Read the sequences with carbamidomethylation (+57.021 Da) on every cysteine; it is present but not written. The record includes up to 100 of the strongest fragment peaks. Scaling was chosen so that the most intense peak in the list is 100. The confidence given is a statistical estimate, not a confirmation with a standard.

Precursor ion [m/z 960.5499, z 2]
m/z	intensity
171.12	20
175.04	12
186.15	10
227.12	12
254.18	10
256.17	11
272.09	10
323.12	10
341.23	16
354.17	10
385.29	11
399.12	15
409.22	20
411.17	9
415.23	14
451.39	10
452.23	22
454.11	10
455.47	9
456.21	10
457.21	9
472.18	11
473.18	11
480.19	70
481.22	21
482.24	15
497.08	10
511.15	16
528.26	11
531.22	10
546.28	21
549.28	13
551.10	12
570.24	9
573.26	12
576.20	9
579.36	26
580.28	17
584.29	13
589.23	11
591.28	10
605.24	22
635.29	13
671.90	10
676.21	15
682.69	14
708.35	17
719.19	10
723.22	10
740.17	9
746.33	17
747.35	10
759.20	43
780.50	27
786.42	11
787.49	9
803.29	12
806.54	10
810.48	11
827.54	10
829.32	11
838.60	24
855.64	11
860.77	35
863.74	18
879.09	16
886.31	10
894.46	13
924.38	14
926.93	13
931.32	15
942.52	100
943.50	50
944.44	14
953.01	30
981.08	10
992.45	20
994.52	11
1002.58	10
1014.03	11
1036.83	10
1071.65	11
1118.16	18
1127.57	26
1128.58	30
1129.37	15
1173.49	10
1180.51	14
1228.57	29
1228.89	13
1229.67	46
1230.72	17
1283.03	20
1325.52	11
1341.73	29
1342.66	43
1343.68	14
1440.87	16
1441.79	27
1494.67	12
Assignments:
175.04,y1
546.28,y6
746.33,y8
942.52,y10
1127.57,y12
1228.57,y13
1341.73,y14
1440.87,y15
409.22,b4
480.19,b5
579.36,b6
415.23,y4-NH3
528.26,y6-H2O
452.23,a5
481.22,b5 isotope
747.35,y8 isotope
943.50,y10 isotope
Peptide candidates:
1) (pyro)-QLSPAVITGKPVSIGGSLGR (prob. 0.90)
Intensity explained: 29%
Bond coverage: 9 of 19
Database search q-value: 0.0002
Protein match: Glutamate dehydrogenase (Tery_4311, Q10WR8)
Measured neutral mass: 1919.085 Da

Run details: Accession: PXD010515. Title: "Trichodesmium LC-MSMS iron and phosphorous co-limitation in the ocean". The sample was sourced from Trichodesmium erythraeum IMS101. The sample: strain: IMS101. Cleavage enzyme: trypsin. Tandem mass spectra were obtained on Orbitrap Fusion. The fragment scans are low resolution (about ±0.5 m/z).